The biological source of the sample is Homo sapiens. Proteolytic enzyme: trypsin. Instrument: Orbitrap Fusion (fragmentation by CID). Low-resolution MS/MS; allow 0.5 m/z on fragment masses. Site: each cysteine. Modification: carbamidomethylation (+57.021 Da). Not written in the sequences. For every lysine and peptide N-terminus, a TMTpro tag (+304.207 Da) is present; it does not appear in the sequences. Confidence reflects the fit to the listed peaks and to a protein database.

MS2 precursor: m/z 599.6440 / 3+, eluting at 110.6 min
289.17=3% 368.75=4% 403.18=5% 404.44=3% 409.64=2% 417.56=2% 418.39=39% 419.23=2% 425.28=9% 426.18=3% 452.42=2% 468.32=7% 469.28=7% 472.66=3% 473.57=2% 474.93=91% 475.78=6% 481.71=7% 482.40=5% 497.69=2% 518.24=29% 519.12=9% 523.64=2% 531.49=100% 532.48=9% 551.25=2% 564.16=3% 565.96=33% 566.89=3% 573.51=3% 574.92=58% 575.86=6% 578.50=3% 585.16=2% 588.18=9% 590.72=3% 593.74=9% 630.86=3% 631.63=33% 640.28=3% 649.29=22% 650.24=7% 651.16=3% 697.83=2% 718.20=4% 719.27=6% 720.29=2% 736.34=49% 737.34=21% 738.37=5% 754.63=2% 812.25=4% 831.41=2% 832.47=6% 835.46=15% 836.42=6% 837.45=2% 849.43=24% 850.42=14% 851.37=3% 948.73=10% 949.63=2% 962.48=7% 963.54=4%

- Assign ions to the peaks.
  289.17 (y2 +NR); 403.18 (y3 +N); 518.24 (y4 +D); 649.29 (y5 +M); 849.43 (y7 +LS); 425.28 (y7^2+); 962.48 (y8 +I); 481.71 (y8^2+); 588.18 (y10^2+ +NV); 835.46 (b5); 418.39 (b5^2+); 474.93 (b6^2+ +I); 574.92 (b8^2+ +LS); 697.83 (b10^2+ +MD); 831.41 (y7-H2O); 565.96 (b8-H2O^2+); 631.63 (b9-H2O^2+); 531.49 (b7^2+ or y9^2+); 736.34 (y6 or b4); 593.74 (precursor-H2O^3+); 519.12 (y4 iso1); 650.24 (y5 iso1); 836.42 (b5 iso1); 850.42 (y7 iso1); 963.54 (y8 iso1)

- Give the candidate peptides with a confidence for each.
  SETNVILSMDNNR [high]

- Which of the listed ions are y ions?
  y2, y3, y4, y5, y7, y8 and y10.